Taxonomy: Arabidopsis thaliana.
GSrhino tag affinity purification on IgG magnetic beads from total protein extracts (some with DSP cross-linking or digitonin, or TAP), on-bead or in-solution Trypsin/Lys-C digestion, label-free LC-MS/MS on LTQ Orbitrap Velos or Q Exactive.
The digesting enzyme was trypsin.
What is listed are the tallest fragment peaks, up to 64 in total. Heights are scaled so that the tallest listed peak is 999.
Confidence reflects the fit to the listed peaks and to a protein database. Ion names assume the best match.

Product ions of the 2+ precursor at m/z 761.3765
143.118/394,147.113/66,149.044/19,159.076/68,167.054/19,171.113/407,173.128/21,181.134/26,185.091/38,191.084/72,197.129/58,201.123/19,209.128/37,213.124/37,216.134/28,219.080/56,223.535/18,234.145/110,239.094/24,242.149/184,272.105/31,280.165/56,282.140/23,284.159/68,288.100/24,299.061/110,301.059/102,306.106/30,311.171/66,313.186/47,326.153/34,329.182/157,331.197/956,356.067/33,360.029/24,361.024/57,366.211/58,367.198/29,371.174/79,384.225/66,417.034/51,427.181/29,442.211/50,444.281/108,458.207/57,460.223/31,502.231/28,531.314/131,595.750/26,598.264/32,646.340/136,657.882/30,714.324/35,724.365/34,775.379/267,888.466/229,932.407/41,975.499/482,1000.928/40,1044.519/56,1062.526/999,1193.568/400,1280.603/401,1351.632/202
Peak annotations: 143.12 (a(2)), 147.11 (y(1)), 159.08 (int(AS)), 171.11 (b(2)), 173.13 (int(SL-CO)), 185.09 (int(PS)), 191.08 (int(SM-CO)), 201.12 (int(SL)), 216.13 (y(2)-H2O), 219.08 (int(SM)), 234.15 (y(2)), 242.15 (b(3)), 311.17 (b(4)-H2O), 313.19 (y(3)-H2O), 329.18 (b(4)), 331.20 (y(3)), 442.21 (b(5)-H2O), 444.28 (y(4)), 460.22 (b(5)), 531.31 (y(5)), 646.34 (y(6)), 775.38 (y(7)), 888.47 (y(8)), 975.50 (y(9)), 1044.52 (y(10)-H2O), 1062.53 (y(10)), 1193.57 (y(11)), 1280.60 (y(12)), 1351.63 (y(13))
Sequences that fit:
- GLASMSSLEDSLPSK | 0.99
PTMs: none; Elemental formula: C63H108N16O25S; Calculated mass: 1520.7392 Da; Share of listed intensity explained: 81%; Cleavages seen: 13 of 14; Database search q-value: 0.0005; Measured neutral mass: 1520.738 Da